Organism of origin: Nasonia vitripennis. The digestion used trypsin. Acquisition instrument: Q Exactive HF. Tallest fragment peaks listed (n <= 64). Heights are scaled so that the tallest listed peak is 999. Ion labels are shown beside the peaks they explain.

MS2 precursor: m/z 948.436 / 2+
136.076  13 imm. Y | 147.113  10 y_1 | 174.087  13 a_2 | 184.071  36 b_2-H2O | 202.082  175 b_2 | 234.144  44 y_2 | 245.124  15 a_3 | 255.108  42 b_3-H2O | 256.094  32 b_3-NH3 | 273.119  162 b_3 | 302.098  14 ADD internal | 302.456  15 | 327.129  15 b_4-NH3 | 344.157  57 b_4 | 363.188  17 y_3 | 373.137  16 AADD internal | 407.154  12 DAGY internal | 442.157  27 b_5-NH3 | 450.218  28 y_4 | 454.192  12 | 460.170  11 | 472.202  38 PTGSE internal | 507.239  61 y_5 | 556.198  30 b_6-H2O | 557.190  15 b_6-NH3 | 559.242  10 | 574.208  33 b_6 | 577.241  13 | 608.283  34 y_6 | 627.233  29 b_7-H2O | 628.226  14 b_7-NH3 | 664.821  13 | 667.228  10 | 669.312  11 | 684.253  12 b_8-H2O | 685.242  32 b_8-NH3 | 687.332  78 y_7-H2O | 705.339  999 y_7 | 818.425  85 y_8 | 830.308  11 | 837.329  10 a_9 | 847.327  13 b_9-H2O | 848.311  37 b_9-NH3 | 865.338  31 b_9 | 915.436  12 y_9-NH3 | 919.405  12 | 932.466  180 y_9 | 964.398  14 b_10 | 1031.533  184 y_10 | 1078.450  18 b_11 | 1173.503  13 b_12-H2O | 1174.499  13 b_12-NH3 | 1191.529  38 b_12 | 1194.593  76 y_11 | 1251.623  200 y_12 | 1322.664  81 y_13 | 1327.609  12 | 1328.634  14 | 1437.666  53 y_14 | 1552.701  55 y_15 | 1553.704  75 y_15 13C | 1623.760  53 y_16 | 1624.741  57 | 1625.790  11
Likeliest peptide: NSAADDAGYVNIPTGSESK (confidence 99%)
Chemical formula: C78H122N22O33
Calculated monoisotopic mass: 1894.8545 Da
Matched intensity: 94%
From protein: Uncharacterized protein (103316630, A0A7M7HC77)
Species: Nasonia vitripennis
Measured neutral mass: 1894.857 Da
Stretches of unproven order: N1-S2